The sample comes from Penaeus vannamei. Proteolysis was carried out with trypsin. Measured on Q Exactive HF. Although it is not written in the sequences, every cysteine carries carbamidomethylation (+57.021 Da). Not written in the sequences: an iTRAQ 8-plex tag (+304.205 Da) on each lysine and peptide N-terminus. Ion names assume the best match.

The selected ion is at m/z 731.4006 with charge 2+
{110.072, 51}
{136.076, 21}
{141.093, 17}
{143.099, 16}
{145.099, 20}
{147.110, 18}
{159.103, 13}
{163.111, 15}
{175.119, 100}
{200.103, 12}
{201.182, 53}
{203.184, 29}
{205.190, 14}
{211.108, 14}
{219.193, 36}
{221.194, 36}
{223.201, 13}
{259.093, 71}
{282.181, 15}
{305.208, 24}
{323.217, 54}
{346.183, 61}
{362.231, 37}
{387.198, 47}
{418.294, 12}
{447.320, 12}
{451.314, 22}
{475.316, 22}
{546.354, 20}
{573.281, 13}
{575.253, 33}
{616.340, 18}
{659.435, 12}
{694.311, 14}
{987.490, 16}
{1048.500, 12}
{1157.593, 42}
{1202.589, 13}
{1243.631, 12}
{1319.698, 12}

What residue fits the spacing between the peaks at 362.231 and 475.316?
Observed difference: 113.085. Matching residue: leucine or isoleucine (L/I). Residue mass: 113.084.

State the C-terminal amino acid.
R, arginine.

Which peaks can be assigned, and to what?
y1 +R (175.12), y3 +GN (346.18), y5 +ND (575.25), y9 (987.49), b1 +G (362.23), b2 +I (475.32), b3 +A (546.35), b4 +I (659.44), a2 (447.32)

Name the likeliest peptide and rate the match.
GIAILDNDGNR
Confidence: 99%
Other possibilities: none in contention

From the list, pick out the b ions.
b1, b2, b3 and b4.

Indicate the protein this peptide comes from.
Coatomer subunit zeta (C7M84_009459, A0A423T6N4), residues 14 to 24.

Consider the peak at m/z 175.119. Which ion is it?
The m/z 175.119 peak is y1, meaning the last residue (R), charge 1+.

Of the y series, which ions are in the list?
y1, y3, y5 and y9.